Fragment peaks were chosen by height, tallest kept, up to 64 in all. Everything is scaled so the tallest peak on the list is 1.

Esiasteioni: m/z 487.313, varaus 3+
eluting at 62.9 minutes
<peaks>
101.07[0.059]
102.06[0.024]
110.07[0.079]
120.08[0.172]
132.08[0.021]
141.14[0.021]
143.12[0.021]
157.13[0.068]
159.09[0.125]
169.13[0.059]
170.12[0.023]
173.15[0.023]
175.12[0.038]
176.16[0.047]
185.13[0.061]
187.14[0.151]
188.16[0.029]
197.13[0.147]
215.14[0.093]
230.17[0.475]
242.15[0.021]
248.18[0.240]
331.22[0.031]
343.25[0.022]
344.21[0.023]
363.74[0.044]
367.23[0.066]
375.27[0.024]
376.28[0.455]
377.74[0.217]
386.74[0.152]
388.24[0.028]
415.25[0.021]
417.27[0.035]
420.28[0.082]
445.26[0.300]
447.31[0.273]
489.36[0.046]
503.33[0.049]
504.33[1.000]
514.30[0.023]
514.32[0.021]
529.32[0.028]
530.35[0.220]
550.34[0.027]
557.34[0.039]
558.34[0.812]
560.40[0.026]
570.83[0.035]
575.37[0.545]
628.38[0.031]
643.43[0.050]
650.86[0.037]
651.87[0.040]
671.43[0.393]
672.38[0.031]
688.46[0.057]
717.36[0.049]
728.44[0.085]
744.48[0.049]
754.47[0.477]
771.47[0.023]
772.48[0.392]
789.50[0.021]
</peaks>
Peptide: (+229.16)-TGGLLTLAGAK(+229.16)
Chance of being right: 99%
Modified residues: a TMT 6/10/11-plex tag on the N-terminus and a TMT 6/10/11-plex tag on K11; Explained intensity: 75%; Cleavages seen: 10 of 10; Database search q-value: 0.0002; Taxon: Oreochromis niloticus
Annotation: {"157.13": "int. LA-CO", "185.13": "int. LA", "187.14": "int. LT-CO", "197.13": "int. LT-H2O", "215.14": "int. LT", "230.17": "tag ion", "242.15": "int. LAG", "331.22": "b1", "376.28": "y1", "386.74": "y6-NH3++", "388.24": "b2", "417.27": "a3", "445.26": "b3", "447.31": "y2", "504.33": "y3", "530.35": "a4", "558.34": "b4", "575.37": "y4", "643.43": "a5", "671.43": "b5", "688.46": "y5", "744.48": "a6", "754.47": "b6-H2O", "772.48": "b6", "789.50": "y6"}

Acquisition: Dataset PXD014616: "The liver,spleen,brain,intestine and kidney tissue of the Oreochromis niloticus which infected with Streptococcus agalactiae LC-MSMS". Sample from Oreochromis niloticus niloticus. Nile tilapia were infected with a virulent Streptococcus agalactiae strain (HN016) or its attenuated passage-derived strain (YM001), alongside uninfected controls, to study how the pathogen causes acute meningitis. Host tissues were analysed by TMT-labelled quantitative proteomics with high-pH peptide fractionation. Sample details: fraction: 10. Enzyme: trypsin. The peptide ions were fragmented by HCD; the mass spectrometer was Q Exactive.